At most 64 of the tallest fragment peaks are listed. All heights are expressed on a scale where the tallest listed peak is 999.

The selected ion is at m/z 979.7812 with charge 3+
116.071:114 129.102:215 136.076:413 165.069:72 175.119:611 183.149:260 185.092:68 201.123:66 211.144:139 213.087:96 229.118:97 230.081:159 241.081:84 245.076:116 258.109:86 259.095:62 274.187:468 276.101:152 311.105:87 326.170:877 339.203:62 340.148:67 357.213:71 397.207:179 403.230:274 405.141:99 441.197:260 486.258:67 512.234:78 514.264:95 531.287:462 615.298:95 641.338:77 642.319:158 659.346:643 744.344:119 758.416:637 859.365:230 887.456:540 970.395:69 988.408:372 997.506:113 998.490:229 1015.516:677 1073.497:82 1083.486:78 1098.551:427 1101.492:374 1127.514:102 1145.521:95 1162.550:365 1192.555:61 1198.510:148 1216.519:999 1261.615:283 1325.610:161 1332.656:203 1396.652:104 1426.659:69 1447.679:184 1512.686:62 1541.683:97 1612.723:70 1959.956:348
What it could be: {"KVEEEEDEIDPLDAYM[Oxidation]QEVQQEVR": "very high"}
Modified residues: oxidation on M16; Theoretical neutral mass: 2936.3233 Da; Precursor error: -0.5 ppm; Matched intensity: 88%; Backbone bonds with an ion: 20 of 23; Measured neutral mass: 2936.322 Da
Peak labels:
116.071 114 ?
129.102 215 ?
136.076 413 immonium Y
165.069 72 ?
175.119 611 y(1)
183.149 260 ?
185.092 68 int(DP-28)
201.123 66 int(VE-28)
211.144 139 b(2)-17
213.087 96 int(DP)
229.118 97 int(VE)
230.081 159 ?
241.081 84 ?
245.076 116 int(ED)
258.109 86 int(QE)
259.095 62 ?
274.187 468 y(2)
276.101 152 int(M[Oxidation]Q)
311.105 87 int(YM[Oxidation])
326.170 877 int(IDP)
339.203 62 b(3)-18
340.148 67 ?
357.213 71 b(3)
397.207 179 int(PLDA)
403.230 274 y(3)
405.141 99 int(M[Oxidation]QE)
441.197 260 int(DPLD)
486.258 67 b(4)
512.234 78 ?
514.264 95 y(4)-17
531.287 462 y(4)
615.298 95 b(5)
641.338 77 y(5)-18
642.319 158 y(5)-17
659.346 643 y(5)
744.344 119 b(6)
758.416 637 y(6)
859.365 230 b(7)
887.456 540 y(7)
970.395 69 b(8)-18
988.408 372 b(8)
997.506 113 y(8)-18
998.490 229 y(8)-17
1015.516 677 y(8)
1073.497 82 a(9)
1083.486 78 b(9)-18
1098.551 427 y(9)-64
1101.492 374 b(9)
1127.514 102 ?
1145.521 95 y(9)-17
1162.550 365 y(9)
1192.555 61 ?
1198.510 148 b(10)-18
1216.519 999 b(10)
1261.615 283 y(10)-64
1325.610 161 y(10)
1332.656 203 y(11)-64
1396.652 104 y(11)
1426.659 69 b(12)
1447.679 184 y(12)-64
1512.686 62 ?
1541.683 97 b(13)
1612.723 70 b(14)
1959.956 348 ?

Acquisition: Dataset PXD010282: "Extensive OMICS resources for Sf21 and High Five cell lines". The study covers Spodoptera frugiperda and Trichoplusia ni. Recorded for this sample: strain: Sf21; material: cells; extract: tryptic peptides, high pH reversed-phase prefractionated; method: MaxQuant Andromeda peak list, HCD FTMS. The proteins were cleaved with trypsin. Charge deconvolution was applied to those fragments whose charge was readable.